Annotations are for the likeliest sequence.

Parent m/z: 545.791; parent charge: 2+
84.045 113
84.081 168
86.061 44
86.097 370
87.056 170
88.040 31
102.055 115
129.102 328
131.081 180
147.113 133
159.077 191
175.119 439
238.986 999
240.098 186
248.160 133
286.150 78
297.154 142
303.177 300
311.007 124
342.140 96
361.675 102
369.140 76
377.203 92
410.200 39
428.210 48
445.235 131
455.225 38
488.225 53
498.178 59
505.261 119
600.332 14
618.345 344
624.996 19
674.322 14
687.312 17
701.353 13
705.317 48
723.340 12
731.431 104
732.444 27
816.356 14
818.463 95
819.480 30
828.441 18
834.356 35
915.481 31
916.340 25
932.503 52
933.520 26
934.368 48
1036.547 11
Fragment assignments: 147.113 y1; 248.160 y2; 377.203 y3; 505.261 y4; 618.345 y5; 731.431 y6; 818.463 y7; 932.503 y8; 159.077 b2; 129.102 y1-18; 600.332 y5-18; 915.481 y8-17; 342.140 b4-18; 455.225 b5-18; 131.081 a2; 84.045 E-18 immonium; 84.081 K-17 immonium; 86.097 L/I immonium; 87.056 N immonium; 102.055 E immonium
Match: GTNSIIQETK (very high, 99%)
Formula: C45H79N13O18 | Calculated mass: 1089.5666 Da | Explained intensity: 47% | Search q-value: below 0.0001 | Protein: Protein MCM10 homolog (Mcm10, Q0VBD2) | Residues: 509-518 | Neutral mass: 1089.567 Da

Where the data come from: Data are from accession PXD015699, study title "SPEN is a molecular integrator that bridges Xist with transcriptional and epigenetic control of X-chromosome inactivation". The sample material stems from Mus musculus. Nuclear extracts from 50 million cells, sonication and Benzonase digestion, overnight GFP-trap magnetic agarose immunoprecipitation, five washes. Sample conditions: material: nuclear extract; extract: GFP-trap immunoprecipitate. Digestion of the proteins employed trypsin. These are HCD spectra acquired on Q Exactive HF-X.